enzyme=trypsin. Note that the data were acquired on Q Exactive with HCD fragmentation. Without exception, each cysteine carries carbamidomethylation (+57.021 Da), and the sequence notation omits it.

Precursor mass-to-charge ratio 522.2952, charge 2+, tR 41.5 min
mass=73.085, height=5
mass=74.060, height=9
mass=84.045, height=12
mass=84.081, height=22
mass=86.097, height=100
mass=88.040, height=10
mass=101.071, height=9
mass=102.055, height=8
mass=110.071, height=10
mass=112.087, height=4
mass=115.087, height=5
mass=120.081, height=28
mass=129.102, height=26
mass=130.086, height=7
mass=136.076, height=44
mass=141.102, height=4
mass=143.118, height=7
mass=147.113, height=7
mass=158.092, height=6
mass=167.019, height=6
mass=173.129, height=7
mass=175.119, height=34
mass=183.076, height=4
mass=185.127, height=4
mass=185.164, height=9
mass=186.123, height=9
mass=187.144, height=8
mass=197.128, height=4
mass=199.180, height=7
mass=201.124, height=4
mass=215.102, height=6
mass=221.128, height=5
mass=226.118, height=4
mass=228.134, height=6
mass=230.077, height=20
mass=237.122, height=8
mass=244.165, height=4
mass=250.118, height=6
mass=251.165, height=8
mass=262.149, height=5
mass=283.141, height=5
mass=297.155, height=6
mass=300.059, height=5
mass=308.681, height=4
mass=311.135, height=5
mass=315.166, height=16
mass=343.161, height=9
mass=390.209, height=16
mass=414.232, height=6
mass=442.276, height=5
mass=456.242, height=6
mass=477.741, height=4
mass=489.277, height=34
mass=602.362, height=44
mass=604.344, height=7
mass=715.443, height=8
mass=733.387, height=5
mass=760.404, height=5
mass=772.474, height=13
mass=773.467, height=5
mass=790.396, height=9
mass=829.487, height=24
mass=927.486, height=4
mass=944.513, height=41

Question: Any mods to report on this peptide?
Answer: Yes. Modification(s): deamidation on N2.

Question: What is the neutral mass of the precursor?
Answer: Result 1042.576 Da; calc: (m/z − 1.00728) × 2.

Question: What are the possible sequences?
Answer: VN[Deamidated]GGLLVQSR (0.99)

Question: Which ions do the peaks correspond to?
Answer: 86.097 = immonium L/I | 602.362 = y5 | 944.513 = y9 | 489.277 = y4 | 175.119 = y1 | 829.487 = y8 | 230.077 = int N[Deamidated]GG | 315.166 = int VQS | 390.209 = y3 | 772.474 = y7 | 84.045 = immonium Q-NH3 | 101.071 = immonium Q | 343.161 = int N[Deamidated]GGL | 715.443 = y6 | 297.155 = int VQS-H2O | 158.092 = y1-NH3 | 228.134 = int VQ | 215.102 = b2 | 311.135 = b4-H2O | 262.149 = y2 | 927.486 = y9-NH3 | 112.087 = immonium R-NH3

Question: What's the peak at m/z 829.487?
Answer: Peak at m/z 829.487, assigned y8: the last 8 residues (GGLLVQSR), charge 1+.

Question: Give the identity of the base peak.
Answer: That's immonium L/I at m/z 86.097, in other words the immonium ion of leucine or isoleucine.